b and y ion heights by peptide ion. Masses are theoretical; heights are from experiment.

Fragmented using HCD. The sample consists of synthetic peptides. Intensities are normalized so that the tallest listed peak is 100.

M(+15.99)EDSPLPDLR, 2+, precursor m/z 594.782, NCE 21
175.119	9	y1
277.085	49	b2
288.203	53	y2
355.713	4	y6^2
392.112	34	b3
399.229	2	y7^2
403.230	5	y3
456.743	1	y8^2
479.144	74	b4
500.283	99	y4
576.197	4	b5
613.367	7	y5
689.281	46	b6
710.420	100	y6
786.334	2	b7
797.452	39	y7
901.361	20	b8
912.479	48	y8
1014.445	4	b9
1041.521	5	y9

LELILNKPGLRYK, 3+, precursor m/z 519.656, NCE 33
147.113	11	y1
243.134	96	b2
310.176	4	y2
356.218	30	b3
367.221	9	y6^2
431.269	9	y7^2
466.277	3	y3
469.302	6	b4
488.290	17	y8^2
544.832	59	y9^2
582.386	1	b5
601.374	53	y10^2
636.383	6	y5
657.916	100	y11^2
722.438	37	y12^2
733.436	78	y6
861.531	8	y7
975.573	11	y8
1088.657	7	y9

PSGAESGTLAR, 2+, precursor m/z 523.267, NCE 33
175.119	11	y1
185.092	31	b2
242.114	14	b3
246.156	3	y2
313.151	16	b4
442.193	9	b5
460.288	2	y4
517.309	17	y5
529.225	3	b6
604.341	42	y6
733.384	41	y7
804.421	13	y8
861.442	73	y9
948.474	100	y10

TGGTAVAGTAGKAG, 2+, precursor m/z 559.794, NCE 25
147.076	9	y2
159.076	13	b2
216.098	11	b3
275.171	6	y3
317.146	20	b4
332.193	17	y4
366.206	1	y9^2
388.183	31	b5
401.725	1	y10^2
403.230	14	y5
452.248	1	y11^2
480.759	4	y12^2
486.759	9	b12^2
487.251	44	b6
504.278	10	y6
509.270	3	y13^2
522.278	27	b13^2
558.288	22	b7
561.299	64	y7
615.310	4	b8
632.336	100	y8
716.357	3	b9
731.405	49	y9
787.394	4	b10
802.442	31	y10
844.416	3	b11
903.489	5	y11
960.511	9	y12
972.511	5	b12
1017.532	3	y13

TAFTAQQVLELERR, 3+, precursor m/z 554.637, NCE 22
166.114	1	y2^2
173.092	23	b2
175.119	1	y1
287.177	1	y4^2
320.160	4	b3
331.220	1	y2
351.698	1	y5^2
408.240	1	y6^2
421.208	1	b4
457.775	1	y7^2
492.245	1	b5
521.804	1	y8^2
573.347	1	y4
585.833	5	y9^2
621.352	18	y10^2
671.875	39	y11^2
745.410	100	y12^2
780.928	6	y13^2

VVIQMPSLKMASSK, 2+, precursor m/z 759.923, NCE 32
147.113	17	y1
199.144	41	b2
234.145	9	y2
312.228	10	b3
321.177	5	y3
440.287	8	b4
474.763	10	y9^2
523.254	9	y5
540.283	9	y10^2
571.327	7	b5
651.349	5	y6
660.854	15	y12^2
710.389	6	y13^2
764.433	6	y7
948.518	100	y9
1079.559	34	y10
1207.617	13	y11
1320.701	9	y12

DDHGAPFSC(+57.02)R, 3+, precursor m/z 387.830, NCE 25
168.078	1	y2^2
175.119	9	y1
211.594	5	y3^2
231.061	1	b2
248.593	1	b5^2
297.119	24	b6^2
333.655	14	y5^2
335.150	14	y2
368.120	3	b3
369.174	1	y6^2
370.654	1	b7^2
414.170	1	b8^2
422.182	100	y3
425.142	14	b4
466.214	1	y8^2
496.179	67	b5
569.250	30	y4
593.231	14	b6
666.303	3	y5
740.300	3	b7

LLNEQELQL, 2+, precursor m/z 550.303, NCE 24
132.102	100	y1
227.175	26	b2
260.160	40	y2
373.245	14	y3
470.261	21	b4
598.320	18	b5
727.362	97	b6
840.446	48	b7
968.505	48	b8

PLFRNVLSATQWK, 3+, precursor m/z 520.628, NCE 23
147.113	2	y1
211.144	13	b2
281.653	3	y4^2
314.682	3	b5^2
333.192	5	y2
360.687	8	y6^2
364.216	68	b6^2
417.229	2	y7^2
420.758	47	b7^2
464.274	11	b8^2
499.793	6	b9^2
562.298	13	y4
614.346	4	b11^2
628.357	3	b5
633.336	18	y5
675.370	68	y11^2
720.367	100	y6
727.425	28	b6
731.912	37	y12^2
833.452	16	y7
840.509	8	b7

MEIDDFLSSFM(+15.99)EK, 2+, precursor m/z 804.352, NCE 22
147.113	4	y1
261.090	92	b2
276.155	6	y2
374.174	25	b3
423.191	12	y3
489.201	16	b4
570.259	13	y4
604.228	17	b5
657.291	33	y5
674.310	29	y11^2
738.832	6	y12^2
744.323	100	y6
751.297	26	b6
857.407	52	y7
864.381	26	b7
951.413	8	b8
1004.476	24	y8
1038.445	3	b9
1119.503	23	y9
1185.513	1	b10
1234.530	55	y10
1332.549	2	b11
1347.614	44	y11
1461.591	2	b12
1476.656	4	y12

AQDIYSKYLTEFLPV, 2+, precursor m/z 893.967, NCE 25
200.103	3	b2
215.139	100	y2
315.130	4	b3
328.223	6	y3
428.214	3	b4
475.292	1	y4
541.779	1	b9^2
591.277	2	b5
592.303	2	b10^2
604.334	1	y5
656.825	9	b11^2
678.309	1	b6
705.382	1	y6
730.359	7	b12^2
786.901	3	b13^2
806.404	1	b7
835.427	1	b14^2
969.468	2	b8
1082.552	4	b9
1183.599	2	b10
1196.656	1	y10
1312.642	5	b11
1359.719	1	y11
1459.710	6	b12
1572.794	21	b13
1587.830	1	y13

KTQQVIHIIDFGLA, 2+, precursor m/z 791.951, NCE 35
203.139	13	y2
230.150	6	b2
260.160	3	y3
407.229	4	y4
418.243	100	b7^2
474.785	32	b8^2
486.267	3	b4
531.327	11	b9^2
585.336	10	b5
588.840	58	b10^2
662.375	8	b11^2
690.885	22	b12^2
698.420	30	b6
835.478	33	b7
885.483	4	y8
948.562	16	b8
1061.647	4	b9
1176.674	5	b10
1380.763	4	b12

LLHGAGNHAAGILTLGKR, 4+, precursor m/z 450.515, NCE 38
175.119	73	y1
180.621	3	y3^2
227.175	8	b2
237.163	7	y4^2
287.687	7	y5^2
303.214	6	y2
360.235	100	y3
364.234	22	b3
400.712	44	b8^2
436.230	29	b9^2
464.801	6	y9^2
471.749	22	b10^2
473.319	82	y4
500.260	72	b11^2
556.802	10	b12^2
574.367	81	y5
654.381	7	y13^2
663.357	16	b7
687.451	29	y6
857.557	15	y8
928.594	12	y9